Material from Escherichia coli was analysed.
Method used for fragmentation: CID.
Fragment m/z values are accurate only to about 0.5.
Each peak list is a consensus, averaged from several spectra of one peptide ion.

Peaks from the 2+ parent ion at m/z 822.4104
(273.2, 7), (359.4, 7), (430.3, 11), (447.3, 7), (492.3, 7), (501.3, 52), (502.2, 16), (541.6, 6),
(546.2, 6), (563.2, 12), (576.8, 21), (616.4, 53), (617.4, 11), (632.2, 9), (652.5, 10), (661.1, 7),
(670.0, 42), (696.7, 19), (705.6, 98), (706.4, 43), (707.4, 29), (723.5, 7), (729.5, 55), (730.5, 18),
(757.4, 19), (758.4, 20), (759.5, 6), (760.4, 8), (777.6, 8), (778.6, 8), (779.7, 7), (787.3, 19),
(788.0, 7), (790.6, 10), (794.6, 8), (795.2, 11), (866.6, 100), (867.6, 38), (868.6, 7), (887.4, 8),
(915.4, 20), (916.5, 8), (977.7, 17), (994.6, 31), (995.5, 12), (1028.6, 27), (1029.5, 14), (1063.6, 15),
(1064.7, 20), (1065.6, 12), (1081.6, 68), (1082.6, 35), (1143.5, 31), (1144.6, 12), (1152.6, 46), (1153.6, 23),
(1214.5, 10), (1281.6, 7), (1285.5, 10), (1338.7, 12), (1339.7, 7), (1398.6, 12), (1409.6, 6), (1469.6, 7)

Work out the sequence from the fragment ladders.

For the precursor at m/z 822.4104 in charge state 2+, the neutral mass is 1642.806 Da.

y-ion ladder, read starting at the C-terminus, from H2O plus a proton (19.018):
y? 359.4: +340.4 = a gap of unknown composition
y? 430.3: +70.9 = A
y? 501.3: +71.0 = A
y? 616.4: +115.1 = D
y? 729.5: +113.1 = L/I
y? 866.6: +137.1 = H
y? 994.6: +128.0 = K/Q
y? 1081.6: +87.0 = S
y? 1152.6: +71.0 = A
y? 1281.6: +129.0 = E
y? 1338.7: +57.1 = G
The last y ion falls 305.1 short of MH+, which corresponds to a gap of unknown composition

For the b series, read from the N-terminus and start from a proton (1.007):
b? 492.3: +491.3 = a gap of unknown composition
b? 563.2: +70.9 = A
b? 915.4: +352.2 = a gap of unknown composition
b? 1028.6: +113.2 = L/I
b? 1143.5: +114.9 = D
b? 1214.5: +71.0 = A
b? 1285.5: +71.0 = A
b? 1398.6: +113.1 = L/I
b? 1469.6: +71.0 = A
(MH+ - H2O) less the final b ion: 156.2 = R

Combined: <305.1>GEAS(K/Q)HLDAALAR. These steps give only the mass of each gap. I and L are not distinguished.

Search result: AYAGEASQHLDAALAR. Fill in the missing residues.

305.1 = AYA (calculated 305.138)
The whole peptide comes to 1642.806 Da, against 1642.806 measured.

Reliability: near certain
Interpreted peaks: {"359.4": "y3", "430.3": "y4", "492.3": "b5", "501.3": "y5", "502.2": "y5 M+1", "541.6": "y10++", "546.2": "b6-NH3", "563.2": "b6", "576.8": "y11++", "616.4": "y6", "617.4": "y6 M+1", "661.1": "y13-H2O++", "670.0": "y13++", "705.6": "y14++", "729.5": "y7", "730.5": "y7 M+1", "760.4": "b8-H2O", "866.6": "y8", "867.6": "y8 M+1", "887.4": "a9", "915.4": "b9", "916.5": "b9 M+1", "994.6": "y9", "995.5": "y9 M+1", "1028.6": "b10", "1029.5": "b10 M+1", "1063.6": "y10-H2O", "1081.6": "y10", "1082.6": "y10 M+1", "1143.5": "b11", "1144.6": "b11 M+1", "1152.6": "y11", "1153.6": "y11 M+1", "1214.5": "b12", "1281.6": "y12", "1285.5": "b13", "1338.7": "y13", "1339.7": "y13 M+1", "1398.6": "b14", "1469.6": "b15"}